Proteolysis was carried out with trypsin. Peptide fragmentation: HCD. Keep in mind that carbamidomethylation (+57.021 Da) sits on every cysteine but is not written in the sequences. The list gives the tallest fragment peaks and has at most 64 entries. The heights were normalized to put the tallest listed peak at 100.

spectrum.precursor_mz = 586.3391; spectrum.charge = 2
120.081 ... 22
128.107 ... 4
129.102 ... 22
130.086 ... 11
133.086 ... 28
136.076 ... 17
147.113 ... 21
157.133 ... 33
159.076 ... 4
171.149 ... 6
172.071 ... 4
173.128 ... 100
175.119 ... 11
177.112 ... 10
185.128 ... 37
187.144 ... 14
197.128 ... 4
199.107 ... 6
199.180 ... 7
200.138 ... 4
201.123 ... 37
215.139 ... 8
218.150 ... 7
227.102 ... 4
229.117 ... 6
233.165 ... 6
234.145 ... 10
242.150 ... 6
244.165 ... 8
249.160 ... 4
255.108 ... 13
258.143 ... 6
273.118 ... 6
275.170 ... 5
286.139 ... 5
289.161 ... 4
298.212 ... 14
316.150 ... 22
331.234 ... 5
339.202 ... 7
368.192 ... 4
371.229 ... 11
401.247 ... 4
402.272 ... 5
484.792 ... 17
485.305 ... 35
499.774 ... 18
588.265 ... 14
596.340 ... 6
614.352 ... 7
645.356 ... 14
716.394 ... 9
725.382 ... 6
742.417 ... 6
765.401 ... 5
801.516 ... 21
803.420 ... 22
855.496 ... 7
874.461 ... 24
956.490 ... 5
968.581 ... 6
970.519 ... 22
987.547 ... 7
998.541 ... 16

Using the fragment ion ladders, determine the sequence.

The neutral mass is 1170.664 Da for the 2+ precursor at m/z 586.3391.

From the C-terminus, the y series, with water plus one proton (19.018) as its origin:
y1 147.113: +128.095 = K
y2 218.150: +71.037 = A
y3 331.234: +113.084 = L/I
y4 402.272: +71.038 = A
y ion 645.356: +243.084 = a gap consistent with D + Q, or E + N, or G + W
y ion 716.394: +71.038 = A
y ion 803.420: +87.026 = S
y ion 874.461: +71.041 = A
y ion 987.547: +113.086 = L/I
Whole peptide (MH+) minus the last y ion: 184.12 = a gap consistent with A + L/I

b series read N-terminus first; origin at a proton (1.007):
b2 185.128: +184.121 = a gap consistent with A + L/I
b3 298.212: +113.084 = L/I

Partial sequence: [184.121]LASA[243.084]ALAK. I and L are not distinguished.

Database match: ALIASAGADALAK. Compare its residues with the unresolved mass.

AL accounts for the 184.121 gap (calc. 184.121).
GAD accounts for the 243.084 gap (calc. 243.086).
Total: 1170.661 Da calculated, 1170.664 Da from the precursor.

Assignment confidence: secure, 99%
Peaks accounted for: 129.102 y1-H2O | 130.086 y1-NH3 | 147.113 y1 | 157.133 a2 | 185.128 b2 | 200.138 y2-H2O | 201.123 y2-NH3 | 218.150 y2 | 298.212 b3 | 331.234 y3 | 402.272 y4 | 645.356 y7 | 716.394 y8 | 803.420 y9 | 874.461 y10 | 970.519 y11-NH3 | 987.547 y11
Probable co-eluting peptide: SIDLQEPLQK/2 at m/z 585.82, with 275.170 y2 | 316.150 b3 | 485.305 y4 | 614.352 y5 | 855.496 y7